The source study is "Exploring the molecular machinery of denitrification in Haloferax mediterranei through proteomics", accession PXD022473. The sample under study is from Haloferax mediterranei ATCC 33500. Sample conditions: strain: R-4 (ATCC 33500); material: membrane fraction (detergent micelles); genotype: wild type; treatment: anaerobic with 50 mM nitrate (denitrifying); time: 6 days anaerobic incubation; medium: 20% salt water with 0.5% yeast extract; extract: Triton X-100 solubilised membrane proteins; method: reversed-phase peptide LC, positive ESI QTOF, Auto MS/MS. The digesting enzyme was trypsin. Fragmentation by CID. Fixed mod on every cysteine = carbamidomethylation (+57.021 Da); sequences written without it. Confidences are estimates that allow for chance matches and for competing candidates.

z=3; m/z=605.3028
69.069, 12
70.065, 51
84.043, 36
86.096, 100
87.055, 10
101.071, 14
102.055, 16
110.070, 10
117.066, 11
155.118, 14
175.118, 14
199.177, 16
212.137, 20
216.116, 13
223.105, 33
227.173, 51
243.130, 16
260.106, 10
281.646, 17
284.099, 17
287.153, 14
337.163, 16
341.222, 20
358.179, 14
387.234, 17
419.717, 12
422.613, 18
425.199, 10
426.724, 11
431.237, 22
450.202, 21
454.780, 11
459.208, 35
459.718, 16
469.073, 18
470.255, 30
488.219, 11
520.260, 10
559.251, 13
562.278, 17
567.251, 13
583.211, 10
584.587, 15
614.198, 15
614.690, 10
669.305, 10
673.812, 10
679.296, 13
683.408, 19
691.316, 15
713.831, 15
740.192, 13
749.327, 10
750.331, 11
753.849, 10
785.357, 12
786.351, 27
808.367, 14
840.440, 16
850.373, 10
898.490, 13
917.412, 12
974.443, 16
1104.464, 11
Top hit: LINELQEGPEEMQQR (0.99)
Modifications: none; Monoisotopic mass: 1812.8676 Da; Mass error: +10.4 ppm; Explained intensity: 50%; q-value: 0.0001; Protein: Elongation factor 2 (tef2, I3R1H0); Residues: 153-167; Measured neutral mass: 1812.887 Da; Residues whose order the peaks leave open: L5-E7, P9-E10
Peak labels: 70.07: imm(P) | 84.04: imm(E-H2O) | 86.10: imm(L/I) | 87.06: imm(N) | 101.07: imm(Q) | 102.06: imm(E) | 175.12: y1 | 199.18: a2 | 227.17: b2 | 260.11: int MQ | 281.65: y4²⁺ | 337.16: y5-H2O²⁺ | 341.22: b3 | 431.24: y3 | 450.20: y7-H2O²⁺ | 459.21: y7²⁺ | 470.26: b4 | 562.28: y4 | 691.32: y5 | 785.36: y13-H2O²⁺ | 840.44: b7 | 917.41: y7 | 974.44: y8